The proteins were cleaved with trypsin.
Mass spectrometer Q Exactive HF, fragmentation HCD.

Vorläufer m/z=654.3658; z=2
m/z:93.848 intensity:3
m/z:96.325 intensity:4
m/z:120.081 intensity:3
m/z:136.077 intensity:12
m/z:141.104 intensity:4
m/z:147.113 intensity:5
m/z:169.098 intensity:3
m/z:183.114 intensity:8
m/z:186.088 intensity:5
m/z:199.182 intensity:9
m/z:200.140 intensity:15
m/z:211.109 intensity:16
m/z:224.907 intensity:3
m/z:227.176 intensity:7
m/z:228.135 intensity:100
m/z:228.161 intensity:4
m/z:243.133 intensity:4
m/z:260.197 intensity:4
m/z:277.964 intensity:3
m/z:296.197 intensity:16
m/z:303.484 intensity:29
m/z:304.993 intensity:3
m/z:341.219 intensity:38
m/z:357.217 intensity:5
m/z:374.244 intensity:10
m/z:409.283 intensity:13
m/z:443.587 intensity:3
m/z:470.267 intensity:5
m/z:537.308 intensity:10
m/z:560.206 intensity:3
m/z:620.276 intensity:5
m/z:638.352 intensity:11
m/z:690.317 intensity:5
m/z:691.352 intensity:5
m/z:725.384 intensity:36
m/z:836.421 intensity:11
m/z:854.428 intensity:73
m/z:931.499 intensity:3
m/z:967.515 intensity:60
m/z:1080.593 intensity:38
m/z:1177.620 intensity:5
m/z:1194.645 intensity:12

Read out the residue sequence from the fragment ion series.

The precursor, m/z 654.3658 with charge state 2+, has neutral mass 1306.717 Da.

y-ion ladder, read starting at the C-terminus, from H2O plus a proton (19.018):
y1 147.113: +128.095 = K
y2 260.197: +113.084 = L/I
y3 374.244: +114.047 = N
y4 537.308: +163.064 = Y
y5 638.352: +101.044 = T
y6 725.384: +87.032 = S
y7 854.428: +129.044 = E
y8 967.515: +113.087 = L/I
y9 1080.593: +113.078 = L/I
y10 1194.645: +114.052 = N
End of the y ladder to MH+: 113.08 = L/I

For the b series, read from the N-terminus and start from a proton (1.007):
b2 228.135: +227.128 = possibly A + R, or L/I + N, or Q + V
b3 341.219: +113.084 = L/I

The matched peptide reads INLLESTYNLK and has a calculated mass of 1306.713 Da. Telling L from I takes more than these masses.

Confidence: 99%
Fragment matches:
imm. Y: 136.077
y1: 147.113
int LL-28: 199.182
a2: 200.140
b2-17: 211.109
int LL: 227.176
b2: 228.135
int LE: 243.133
y2: 260.197
b3: 341.219
y3-17: 357.217
y3: 374.244
y4: 537.308
y5: 638.352
y6: 725.384
y7-18: 836.421
y7: 854.428
y8: 967.515
y9: 1080.593
y10-17: 1177.620
y10: 1194.645